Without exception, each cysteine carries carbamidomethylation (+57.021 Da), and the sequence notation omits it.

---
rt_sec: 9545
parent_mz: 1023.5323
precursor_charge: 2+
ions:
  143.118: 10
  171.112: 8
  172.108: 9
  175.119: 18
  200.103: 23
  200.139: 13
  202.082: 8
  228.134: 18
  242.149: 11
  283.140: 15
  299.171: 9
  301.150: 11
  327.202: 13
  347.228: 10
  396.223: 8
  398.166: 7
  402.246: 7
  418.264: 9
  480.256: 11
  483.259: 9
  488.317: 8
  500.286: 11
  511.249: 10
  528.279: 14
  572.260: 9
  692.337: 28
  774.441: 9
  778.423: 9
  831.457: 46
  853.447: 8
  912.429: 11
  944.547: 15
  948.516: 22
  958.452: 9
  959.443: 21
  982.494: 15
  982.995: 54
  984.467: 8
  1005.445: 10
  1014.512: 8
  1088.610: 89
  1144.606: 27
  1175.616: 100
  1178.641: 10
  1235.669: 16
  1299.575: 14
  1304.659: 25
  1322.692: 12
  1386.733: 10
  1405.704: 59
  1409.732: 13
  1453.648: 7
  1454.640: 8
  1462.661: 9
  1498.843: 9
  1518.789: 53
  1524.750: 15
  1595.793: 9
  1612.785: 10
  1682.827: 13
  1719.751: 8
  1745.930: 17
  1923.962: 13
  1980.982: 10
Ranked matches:
- NSVGGIITEPNSVNYVNLR (99%)
Mods: none; Molecular formula: C88H144N26O30; Calculated monoisotopic mass: 2045.0542 Da; Precursor mass error: -2.0 ppm; Cleavages seen: 9 of 18; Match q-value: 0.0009; Observed mass: 2045.050 Da; Peptide ends: one end was not made by the enzyme; Residues whose order the peaks leave open: N1-S2, G4-I6, P10-V13, N14-V16, N17-L18
Assignments: 175.119 y1 | 202.082 b2 | 228.134 internal GGI | 283.140 b3-H2O | 301.150 b3 | 327.202 internal VNL | 398.166 b5-NH3 | 402.246 y3 | 500.286 a6 | 511.249 b6-NH3 | 528.279 b6 | 778.423 y6 | 853.447 b9-H2O | 1175.616 y10 | 1304.659 y11 | 1405.704 y12 | 1518.789 y13 | 1745.930 y16

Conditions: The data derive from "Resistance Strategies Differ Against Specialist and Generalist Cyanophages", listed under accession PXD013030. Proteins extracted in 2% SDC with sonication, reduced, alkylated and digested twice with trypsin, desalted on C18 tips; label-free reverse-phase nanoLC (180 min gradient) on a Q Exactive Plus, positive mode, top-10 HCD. Protein digestion was performed with trypsin. The technique used to fragment the peptides was HCD.